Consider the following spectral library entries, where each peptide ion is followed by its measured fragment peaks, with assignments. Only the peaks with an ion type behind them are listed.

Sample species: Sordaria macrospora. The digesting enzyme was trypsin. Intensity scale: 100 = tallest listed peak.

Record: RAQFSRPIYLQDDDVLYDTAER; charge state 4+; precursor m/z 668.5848
279.098		1 (internal YD)
304.162		1 (y2)
375.198		2 (y3)
476.247		13 (y4)
573.265		1 (y5-H2O)
591.274		18 (y5)
736.326		2 (y6-H2O)
754.337		32 (y6)
867.419		17 (y7)
956.541		1 (b8)
1119.609		5 (b9)
1232.693		6 (b10)
1360.752		6 (b11)
1475.784		8 (b12)
1590.796		6 (b13)
1688.805		4 (b14-NH3)
1705.827		100 (b14)
1804.899		23 (b15)
1889.985		7 (a16)
1917.981		12 (b16)
Conf.: very strong

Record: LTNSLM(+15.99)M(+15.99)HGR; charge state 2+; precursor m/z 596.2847
86.097		100 (Imm-L/I)
87.056		20 (Imm-N)
175.119		7 (y1)
187.144		73 (a2)
197.128		20 (b2-H2O)
202.083		8 (internal NS)
215.139		55 (b2)
216.098		9 (internal TN)
232.140		29 (y2)
311.170		6 (b3-H2O)
315.166		6 (internal NSL)
369.199		31 (y3)
388.680		8 (y6²⁺)
398.202		18 (b4-H2O)
400.195		7 (y7-CH4SO²⁺)
416.215		10 (b4)
432.200		10 (y7²⁺)
452.233		22 (y4-CH4SO)
457.218		30 (y8-CH4SO²⁺)
480.704		10 (y8-NH3²⁺)
489.221		30 (y8²⁺)
507.741		29 (y9-CH4SO²⁺)
516.233		33 (y4)
531.232		9 (y9-NH3²⁺)
539.737		43 (y9²⁺)
564.284		61 (precursor-CH4SO²⁺)
587.278		17 (precursor-H2O²⁺)
599.271		79 (y5-CH4SO)
663.271		42 (y5)
712.357		34 (y6-CH4SO)
776.345		29 (y6)
799.386		46 (y7-CH4SO)
863.383		35 (y7)
913.436		74 (y8-CH4SO)
977.422		38 (y8)
1014.478		10 (y9-CH4SO)
Conf.: very strong

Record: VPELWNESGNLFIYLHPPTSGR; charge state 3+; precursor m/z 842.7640
175.117		2 (y1)
197.128		6 (b2)
199.107		3 (internal PT)
227.102		13 (internal PE)
326.170		11 (b3)
340.186		12 (internal PEL)
411.260		5 (a4)
414.211		2 (internal LWN)
439.255		6 (b4)
517.273		8 (y5)
526.263		4 (internal PELW)
596.305		1 (y6-H2O)
614.324		100 (y6)
625.328		3 (b5)
739.369		2 (b6)
751.383		36 (y7)
864.467		12 (y8)
868.412		1 (b7)
951.466		3 (y17²⁺)
1027.530		28 (y9)
1044.513		7 (y18²⁺)
1045.019		12 (b18-H2O²⁺)
1126.512		8 (b10)
1140.611		12 (y10)
1239.597		16 (b11)
1287.668		6 (y11)
1288.662		8 (y11 iso1)
1386.657		6 (b12)
1571.826		3 (y14)
1658.858		7 (y15)
1787.893		5 (y16)
Conf.: very strong

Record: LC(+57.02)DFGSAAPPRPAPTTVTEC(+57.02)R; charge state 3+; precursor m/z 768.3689
175.116		5 (y1)
246.127		11 (a2)
248.070		1 (internal C(+57.02)D-CO)
274.121		32 (b2)
276.064		21 (internal C(+57.02)D)
287.135		1 (internal GSAA)
318.121		1 (y2-NH3)
335.149		19 (y2)
351.215		2 (internal PPR)
389.148		38 (b3)
423.131		9 (internal C(+57.02)DF)
480.155		2 (internal C(+57.02)DFG)
508.223		8 (a4)
536.213		2 (b4)
565.239		2 (y4)
692.852		3 (y12²⁺)
732.862		10 (y13-NH3²⁺)
741.379		78 (y13²⁺)
765.353		2 (y6)
776.898		35 (y14²⁺)
804.330		2 (b8-H2O)
812.418		27 (y15²⁺)
822.343		2 (b8)
855.931		29 (y16²⁺)
884.443		69 (y17²⁺)
948.962		3 (y18-H2O²⁺)
957.978		63 (y18²⁺)
963.452		4 (y8)
1006.475		7 (y19-H2O²⁺)
1015.491		100 (y19²⁺)
1095.503		12 (y20²⁺)
1131.553		19 (y10)
1464.717		7 (y13-NH3)
1749.856		6 (y17-H2O)
Conf.: very strong